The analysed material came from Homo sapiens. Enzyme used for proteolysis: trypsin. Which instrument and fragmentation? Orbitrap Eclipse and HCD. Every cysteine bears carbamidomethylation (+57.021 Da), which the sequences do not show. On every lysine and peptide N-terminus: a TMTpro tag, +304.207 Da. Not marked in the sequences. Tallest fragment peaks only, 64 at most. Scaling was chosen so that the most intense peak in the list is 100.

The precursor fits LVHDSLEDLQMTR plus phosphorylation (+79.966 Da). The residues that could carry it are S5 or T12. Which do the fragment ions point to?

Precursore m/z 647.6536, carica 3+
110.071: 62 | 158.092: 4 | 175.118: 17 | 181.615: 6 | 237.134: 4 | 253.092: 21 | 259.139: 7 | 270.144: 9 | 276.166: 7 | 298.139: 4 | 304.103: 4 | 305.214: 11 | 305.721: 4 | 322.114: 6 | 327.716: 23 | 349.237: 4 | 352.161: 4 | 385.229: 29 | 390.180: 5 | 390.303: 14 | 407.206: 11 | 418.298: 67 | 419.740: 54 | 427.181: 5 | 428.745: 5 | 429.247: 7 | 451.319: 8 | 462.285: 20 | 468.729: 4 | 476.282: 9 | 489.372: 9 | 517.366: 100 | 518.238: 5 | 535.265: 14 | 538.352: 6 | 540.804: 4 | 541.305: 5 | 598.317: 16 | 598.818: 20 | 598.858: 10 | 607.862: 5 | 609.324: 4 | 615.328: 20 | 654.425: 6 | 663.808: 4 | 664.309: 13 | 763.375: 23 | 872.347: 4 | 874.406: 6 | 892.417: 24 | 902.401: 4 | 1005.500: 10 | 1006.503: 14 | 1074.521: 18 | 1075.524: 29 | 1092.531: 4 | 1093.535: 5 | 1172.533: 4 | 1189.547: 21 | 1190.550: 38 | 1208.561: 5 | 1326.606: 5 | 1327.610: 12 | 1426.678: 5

Agreement with y4 at 535.265, y6 at 763.375 and y7 at 892.417 is found for S5 but not for T12. The modification sits at S5, so the peptide is LVHDS(+79.97)LEDLQMTR.

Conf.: 99%
Ion assignments:
b2 517.366
b1 418.298
immonium H 110.071
b5-H3PO4++ 419.740
b4++ 385.229
y7 892.417
y6 763.375
b3++ 327.716
int HD 253.092
y10-H3PO4 1189.547
b8-H3PO4++ M+1 598.818
y9-H3PO4 1074.521
y1 175.118
b8-H3PO4++ 598.317
a1 390.303
y4 535.265
whole tag 305.214
y3 407.206
y8 1005.500
b6-H3PO4++ 476.282
a2 489.372
y2-NH3 259.139
y2 276.166
y7-H2O 874.406
b3 654.425
y3-NH3 390.180
y4-NH3 518.238
y11-H3PO4 1326.606
b5++ 468.729
int VH 237.134
b7-H3PO4++ 540.804
y1-NH3 158.092
int VHD 352.161
y11-H3PO4++ 663.808